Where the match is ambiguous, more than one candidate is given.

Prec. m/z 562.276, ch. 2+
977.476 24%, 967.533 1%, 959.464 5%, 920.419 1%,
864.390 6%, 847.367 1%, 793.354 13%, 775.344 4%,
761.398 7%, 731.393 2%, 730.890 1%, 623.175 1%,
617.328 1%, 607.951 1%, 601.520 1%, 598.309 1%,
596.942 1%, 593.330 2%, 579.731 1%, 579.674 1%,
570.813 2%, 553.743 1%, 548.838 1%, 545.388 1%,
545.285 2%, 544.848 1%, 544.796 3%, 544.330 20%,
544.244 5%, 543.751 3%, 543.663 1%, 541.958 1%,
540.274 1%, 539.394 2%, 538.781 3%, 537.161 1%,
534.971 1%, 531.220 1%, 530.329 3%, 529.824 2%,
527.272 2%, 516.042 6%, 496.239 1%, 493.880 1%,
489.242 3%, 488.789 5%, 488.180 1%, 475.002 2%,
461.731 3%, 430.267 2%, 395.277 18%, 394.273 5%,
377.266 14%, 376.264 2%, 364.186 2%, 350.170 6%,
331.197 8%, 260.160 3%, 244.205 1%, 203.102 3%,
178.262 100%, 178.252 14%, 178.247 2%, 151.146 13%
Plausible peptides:
1. NTPAM(+15.99)YVAIQ (99%)
Modified residues: oxidation on M5
Molecular formula: C49H78N12O16S
Monoisotopic mass: 1122.5379 Da
Intensity explained: 20%
Backbone bonds with an ion: 5 of 9
Precursor neutral mass: 1122.537 Da
Order not fixed by the main ion series: N1-M5
Matched peaks:
260.160  y2+
331.197  y3+
430.267  y4+
531.220  b5+
593.330  y5+
775.344  b7-H2O+
793.354  b7+
847.367  b8-NH3+
864.390  b8+
959.464  b9-H2O+
977.476  b9+

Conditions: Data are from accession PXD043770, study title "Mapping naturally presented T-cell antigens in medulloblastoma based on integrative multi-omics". Species: Homo sapiens. The sample: material: brain tumor tissue; clinical group: medulloblastoma; extract: HLA class I immunoprecipitation (W6/32). Sample preparation did not include digestion with a protease. Instrument = Orbitrap Fusion Lumos; fragmentation = CID.